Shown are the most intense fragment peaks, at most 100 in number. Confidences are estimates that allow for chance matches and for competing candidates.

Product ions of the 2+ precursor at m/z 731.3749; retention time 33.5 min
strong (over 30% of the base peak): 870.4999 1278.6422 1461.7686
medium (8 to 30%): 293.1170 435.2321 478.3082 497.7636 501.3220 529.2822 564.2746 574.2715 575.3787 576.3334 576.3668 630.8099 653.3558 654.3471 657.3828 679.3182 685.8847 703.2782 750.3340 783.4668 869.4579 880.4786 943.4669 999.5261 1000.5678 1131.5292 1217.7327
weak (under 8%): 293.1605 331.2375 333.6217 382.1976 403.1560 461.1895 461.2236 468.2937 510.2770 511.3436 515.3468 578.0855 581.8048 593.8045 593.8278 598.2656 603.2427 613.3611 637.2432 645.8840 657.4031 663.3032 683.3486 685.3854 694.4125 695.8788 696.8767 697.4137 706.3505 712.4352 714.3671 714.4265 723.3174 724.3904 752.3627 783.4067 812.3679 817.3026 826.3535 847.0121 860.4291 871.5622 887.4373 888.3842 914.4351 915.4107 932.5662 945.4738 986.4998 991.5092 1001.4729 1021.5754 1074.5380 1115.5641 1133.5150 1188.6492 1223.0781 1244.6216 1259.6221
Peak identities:
331.2375  y3
478.3082  y4
712.4352  y6
783.4668  y7
870.4999  y8
999.5261  y9
581.8048  y10 2+
750.3340  b7
1131.5292  b10
1244.6216  b11
1259.6221  y11-H2O
630.8099  y11-NH3 2+
Call: ALDYESAHPFIAK, 99%
PTMs: none | Chemical formula: C68H100N16O20 | Error: +3.6 ppm | Backbone bonds with an ion: 8 of 12 | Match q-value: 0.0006 | Measured neutral mass: 1460.735 Da

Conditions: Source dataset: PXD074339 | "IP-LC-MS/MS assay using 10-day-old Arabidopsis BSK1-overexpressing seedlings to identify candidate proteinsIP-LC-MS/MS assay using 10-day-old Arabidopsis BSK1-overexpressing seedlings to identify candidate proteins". Species sampled: Arabidopsis thaliana. Seedling proteins extracted in sucrose/Tris buffer, anti-GFP magnetic bead immunoprecipitation, DTT reduction, iodoacetamide alkylation, trypsin digestion; Easy-nLC 1200 coupled to timsTOF Pro LC-MS/MS. Enzyme: trypsin. Instrument: timsTOF Pro, CID.